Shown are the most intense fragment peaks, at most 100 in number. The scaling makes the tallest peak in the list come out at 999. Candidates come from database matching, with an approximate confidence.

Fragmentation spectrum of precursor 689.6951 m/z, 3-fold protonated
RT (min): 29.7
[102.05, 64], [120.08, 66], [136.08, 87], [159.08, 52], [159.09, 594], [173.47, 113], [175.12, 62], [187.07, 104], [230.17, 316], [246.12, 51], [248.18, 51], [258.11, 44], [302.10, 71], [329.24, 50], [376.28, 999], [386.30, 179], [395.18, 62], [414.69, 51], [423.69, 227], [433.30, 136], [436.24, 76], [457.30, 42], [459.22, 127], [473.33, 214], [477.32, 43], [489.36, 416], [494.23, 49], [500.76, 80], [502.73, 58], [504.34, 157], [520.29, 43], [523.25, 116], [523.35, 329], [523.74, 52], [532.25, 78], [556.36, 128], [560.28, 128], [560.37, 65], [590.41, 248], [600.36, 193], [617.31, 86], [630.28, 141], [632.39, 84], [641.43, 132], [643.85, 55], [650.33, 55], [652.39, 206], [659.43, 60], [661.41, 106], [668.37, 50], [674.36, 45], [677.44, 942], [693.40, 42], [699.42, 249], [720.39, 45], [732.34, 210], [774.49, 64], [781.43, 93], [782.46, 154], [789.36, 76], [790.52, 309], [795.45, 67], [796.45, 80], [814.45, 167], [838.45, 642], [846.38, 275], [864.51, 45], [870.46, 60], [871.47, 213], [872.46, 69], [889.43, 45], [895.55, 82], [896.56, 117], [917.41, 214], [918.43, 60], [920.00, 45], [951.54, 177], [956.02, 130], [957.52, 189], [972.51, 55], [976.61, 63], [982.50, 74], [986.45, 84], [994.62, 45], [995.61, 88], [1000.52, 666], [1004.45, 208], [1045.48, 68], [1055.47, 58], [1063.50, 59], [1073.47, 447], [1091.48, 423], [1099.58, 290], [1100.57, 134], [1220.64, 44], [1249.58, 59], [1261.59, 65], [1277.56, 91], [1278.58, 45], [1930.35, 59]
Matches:
  (tmt)-DSGAGN(deam)GGASSWLSTLK(tmt) [high, 99%]
Elemental formula: C83[13C]8H145N21[15N]2O31; Monoisotopic mass: 2066.0686 Da; Error: -2.5 ppm; Explained intensity: 40%; Cleavages seen: 12 of 16; Source protein: PAS domain-containing protein (CHLRE_08g362100v5, A0A2K3DGM5); Position in protein: 2372-2388; Residues the ladder does not order: D1-G5
Peak identities: 159.09 is immonium W; 230.17 is tag ion; 376.28 is y1+; 489.36 is y2+; 590.41 is y3+; 617.31 is b5+; 659.43 is y4-H2O+; 677.44 is y4+; 732.34 is b6+; 789.36 is b7+; 790.52 is y5+; 846.38 is b8+; 889.43 is a9+; 917.41 is b9+; 976.61 is y6+; 1004.45 is b10+; 1073.47 is b11-H2O+; 1091.48 is b11+; 1277.56 is b12+

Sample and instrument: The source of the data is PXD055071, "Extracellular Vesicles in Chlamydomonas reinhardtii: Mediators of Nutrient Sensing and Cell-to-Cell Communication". The sample derives from Chlamydomonas reinhardtii. Conditions of this sample: material: extracellular vesicles from culture medium. Digest: trypsin. Measured on Orbitrap Fusion (HCD).